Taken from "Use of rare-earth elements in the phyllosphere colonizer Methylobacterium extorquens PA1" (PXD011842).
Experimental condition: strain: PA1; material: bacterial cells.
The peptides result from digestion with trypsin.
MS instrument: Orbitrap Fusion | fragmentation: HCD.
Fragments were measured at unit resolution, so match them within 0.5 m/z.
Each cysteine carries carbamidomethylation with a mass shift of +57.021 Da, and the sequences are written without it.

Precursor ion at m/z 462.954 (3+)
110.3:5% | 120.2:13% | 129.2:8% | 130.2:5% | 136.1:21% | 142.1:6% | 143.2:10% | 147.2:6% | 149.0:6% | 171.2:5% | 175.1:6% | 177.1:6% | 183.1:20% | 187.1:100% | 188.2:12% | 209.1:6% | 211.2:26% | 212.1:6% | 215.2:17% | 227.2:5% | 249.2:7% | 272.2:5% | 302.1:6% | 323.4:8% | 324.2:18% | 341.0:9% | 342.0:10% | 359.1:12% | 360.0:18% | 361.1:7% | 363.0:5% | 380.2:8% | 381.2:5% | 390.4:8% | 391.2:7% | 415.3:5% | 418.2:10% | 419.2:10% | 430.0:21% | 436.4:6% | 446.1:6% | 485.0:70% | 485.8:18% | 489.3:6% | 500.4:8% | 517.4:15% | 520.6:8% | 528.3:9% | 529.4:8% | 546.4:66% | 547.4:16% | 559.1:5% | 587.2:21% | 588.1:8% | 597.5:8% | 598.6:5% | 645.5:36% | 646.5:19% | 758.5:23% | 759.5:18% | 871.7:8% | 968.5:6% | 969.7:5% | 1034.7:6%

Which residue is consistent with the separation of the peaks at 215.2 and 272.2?
It works out to 57.0, which fits glycine (G) (residue mass 57.0).

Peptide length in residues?
Length: 13 residues.

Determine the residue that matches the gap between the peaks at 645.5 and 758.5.
gap=113.0; residue=leucine or isoleucine (L/I); residue mass=113.1

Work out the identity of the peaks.
- 147.2: y1 +K
- 489.3: y4 +VSR
- 546.4: y5 +G
- 645.5: y6 +V
- 323.4: y6^2+
- 758.5: y7 +L
- 380.2: y7^2+
- 871.7: y8 +L
- 436.4: y8^2+
- 968.5: y9 +P
- 485.0: y9^2+
- 587.2: y11^2+ +GF
- 215.2: b2 +TL
- 272.2: b3 +G
- 129.2: y1-H2O
- 528.3: y5-H2O
- 187.1: a2
- 120.2: Imm-F
- 547.4: y5 M+1
- 646.5: y6 M+1
- 969.7: y9 M+1

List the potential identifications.
TLGFPLLVGVSRK (confidence 0.99)